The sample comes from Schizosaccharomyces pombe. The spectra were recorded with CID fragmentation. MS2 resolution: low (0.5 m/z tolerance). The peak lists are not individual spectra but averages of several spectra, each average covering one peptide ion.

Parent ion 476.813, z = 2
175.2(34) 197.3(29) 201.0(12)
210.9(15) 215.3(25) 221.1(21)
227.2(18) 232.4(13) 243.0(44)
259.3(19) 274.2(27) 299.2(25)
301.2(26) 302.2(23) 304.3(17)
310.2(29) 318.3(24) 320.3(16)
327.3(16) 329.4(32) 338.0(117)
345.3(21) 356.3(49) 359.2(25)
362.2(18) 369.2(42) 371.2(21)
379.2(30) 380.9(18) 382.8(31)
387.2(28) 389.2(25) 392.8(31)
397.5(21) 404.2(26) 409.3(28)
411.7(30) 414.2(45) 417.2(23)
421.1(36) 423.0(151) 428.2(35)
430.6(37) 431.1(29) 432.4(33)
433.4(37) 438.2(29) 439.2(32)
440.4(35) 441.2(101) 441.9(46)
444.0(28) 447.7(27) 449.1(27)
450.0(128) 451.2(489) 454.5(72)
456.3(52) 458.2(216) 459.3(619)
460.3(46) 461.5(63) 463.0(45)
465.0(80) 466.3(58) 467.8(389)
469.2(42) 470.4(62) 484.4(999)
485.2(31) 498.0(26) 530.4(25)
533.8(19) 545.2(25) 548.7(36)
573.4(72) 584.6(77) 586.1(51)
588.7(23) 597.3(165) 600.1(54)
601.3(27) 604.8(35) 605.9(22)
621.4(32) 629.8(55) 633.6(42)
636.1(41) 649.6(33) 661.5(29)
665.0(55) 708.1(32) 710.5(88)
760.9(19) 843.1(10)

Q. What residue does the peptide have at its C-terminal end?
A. Arginine, R.

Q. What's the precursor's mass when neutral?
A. Result 951.611 Da; calc: (m/z − 1.00728) × 2.

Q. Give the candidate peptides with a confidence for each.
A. ELILPIVR
Confidence: confident

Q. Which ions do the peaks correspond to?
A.
y_1: 175.2
y_2: 274.2
b_3-H2O: 338.0
b_3: 356.3
a_4: 441.2
b_4-H2O: 451.2
precursor-H2O 2+: 467.8
y_4: 484.4
y_4 M+1: 485.2
y_5: 597.3
b_6-H2O: 661.5
y_6: 710.5

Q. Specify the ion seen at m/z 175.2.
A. At m/z 175.2 the ion is y_1, which denotes the last residue (R), charge 1+.

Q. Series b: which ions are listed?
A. b3.

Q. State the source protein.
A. Dihydrosphingosine 1-phosphate phosphatase C823.11 (SPAC823.11, Q9P6N5), residues 40 to 47.

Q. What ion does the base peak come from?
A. Peak at m/z 484.4, assigned y_4: the last 4 residues (PIVR), charge 1+.